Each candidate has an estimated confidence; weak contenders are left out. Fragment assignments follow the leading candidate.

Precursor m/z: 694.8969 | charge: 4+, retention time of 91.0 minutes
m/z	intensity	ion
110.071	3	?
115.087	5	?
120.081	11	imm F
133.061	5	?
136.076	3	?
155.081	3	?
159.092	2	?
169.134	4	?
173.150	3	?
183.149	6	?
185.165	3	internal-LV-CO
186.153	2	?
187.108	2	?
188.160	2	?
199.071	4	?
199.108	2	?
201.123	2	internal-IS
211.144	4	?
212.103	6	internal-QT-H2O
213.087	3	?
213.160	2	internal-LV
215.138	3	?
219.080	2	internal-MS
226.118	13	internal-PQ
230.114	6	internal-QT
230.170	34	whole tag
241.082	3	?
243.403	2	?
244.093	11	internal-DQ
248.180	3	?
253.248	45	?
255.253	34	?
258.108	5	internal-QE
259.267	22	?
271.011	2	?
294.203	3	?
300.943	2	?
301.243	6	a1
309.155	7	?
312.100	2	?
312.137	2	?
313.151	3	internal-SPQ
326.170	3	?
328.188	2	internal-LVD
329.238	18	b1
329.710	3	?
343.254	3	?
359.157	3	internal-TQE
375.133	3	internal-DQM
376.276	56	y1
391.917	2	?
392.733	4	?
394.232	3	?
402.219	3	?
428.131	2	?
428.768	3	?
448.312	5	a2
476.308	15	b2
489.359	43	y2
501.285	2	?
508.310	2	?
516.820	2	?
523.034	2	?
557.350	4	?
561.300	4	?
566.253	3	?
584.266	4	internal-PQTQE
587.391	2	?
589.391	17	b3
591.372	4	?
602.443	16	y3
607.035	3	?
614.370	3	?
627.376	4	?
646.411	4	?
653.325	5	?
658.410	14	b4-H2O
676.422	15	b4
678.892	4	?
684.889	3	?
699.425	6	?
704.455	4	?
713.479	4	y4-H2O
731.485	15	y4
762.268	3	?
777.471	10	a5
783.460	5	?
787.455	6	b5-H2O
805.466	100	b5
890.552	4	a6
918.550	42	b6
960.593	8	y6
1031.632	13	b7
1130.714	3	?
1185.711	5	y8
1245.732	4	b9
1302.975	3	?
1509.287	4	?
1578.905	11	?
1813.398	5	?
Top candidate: [TMT6plex]-VFISELLVDQMSPQTQEIIK[TMT6plex]
Conf.: confident
Modifications: a TMT 6/10/11-plex tag on the N-terminus and a TMT 6/10/11-plex tag on K20; Elemental formula: C120[13C]8H212N26[15N]2O37S; Precursor mass error: +3.1 ppm; Protein: 2-oxoadipate dioxygenase/decarboxylase (KIW84_023640, A0A9D5BBF7); Protein's organism: Pisum sativum; Order not fixed by the main ion series: V8-D9, Q10-S12, P13-Q14, T15-Q16

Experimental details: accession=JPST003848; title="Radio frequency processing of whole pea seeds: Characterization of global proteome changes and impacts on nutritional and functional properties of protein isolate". The sample was prepared from Lathyrus oleraceus subsp. oleraceus. Conditions of this sample: material: seed protein isolate. Enzymatic digestion was performed using trypsin. The experiment used Q Exactive as its mass spectrometer.